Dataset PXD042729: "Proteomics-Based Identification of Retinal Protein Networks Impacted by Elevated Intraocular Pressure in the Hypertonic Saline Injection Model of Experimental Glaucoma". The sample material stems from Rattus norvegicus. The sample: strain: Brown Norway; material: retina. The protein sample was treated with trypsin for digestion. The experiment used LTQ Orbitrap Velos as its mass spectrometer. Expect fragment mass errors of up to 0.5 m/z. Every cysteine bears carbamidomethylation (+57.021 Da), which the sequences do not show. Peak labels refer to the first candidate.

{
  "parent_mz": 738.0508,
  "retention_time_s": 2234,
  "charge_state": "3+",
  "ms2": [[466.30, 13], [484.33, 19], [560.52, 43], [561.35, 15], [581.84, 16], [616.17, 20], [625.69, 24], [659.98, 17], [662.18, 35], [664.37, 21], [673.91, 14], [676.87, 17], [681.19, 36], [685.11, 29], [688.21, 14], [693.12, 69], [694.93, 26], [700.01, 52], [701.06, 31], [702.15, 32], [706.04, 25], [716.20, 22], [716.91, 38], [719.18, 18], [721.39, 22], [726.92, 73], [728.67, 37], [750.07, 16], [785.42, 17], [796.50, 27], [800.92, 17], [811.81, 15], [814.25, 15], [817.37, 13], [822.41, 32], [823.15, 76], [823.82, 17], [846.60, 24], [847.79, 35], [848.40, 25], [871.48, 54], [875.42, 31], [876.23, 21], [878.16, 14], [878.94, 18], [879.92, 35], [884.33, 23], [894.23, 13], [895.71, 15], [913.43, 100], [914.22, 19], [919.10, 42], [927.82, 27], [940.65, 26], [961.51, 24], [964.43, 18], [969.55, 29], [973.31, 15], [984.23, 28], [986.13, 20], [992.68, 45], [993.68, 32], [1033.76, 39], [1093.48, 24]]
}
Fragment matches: 560.52 y9(2+), 681.19 y11(2+), 750.07 y12(2+), 814.25 y13(2+), 871.48 y14(2+), 992.68 y16(2+), 662.18 y16(3+), 700.01 y17(3+), 964.43 b8, 1093.48 b9, 847.79 b14(2+), 969.55 b16(2+), 1033.76 b17(2+)
Assignment: DLELDKHLESRVEEIMQK
Assignment confidence: 99%
Mods: none
Chemical formula: C94H158N26O33S
Monoisotopic mass: 2211.1205 Da
Share of listed intensity explained: 24%
Backbone bonds with an ion: 11 of 17
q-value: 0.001
Measured neutral mass: 2211.131 Da
Order taken from the database: E3-L4, S10-E14, I15-M16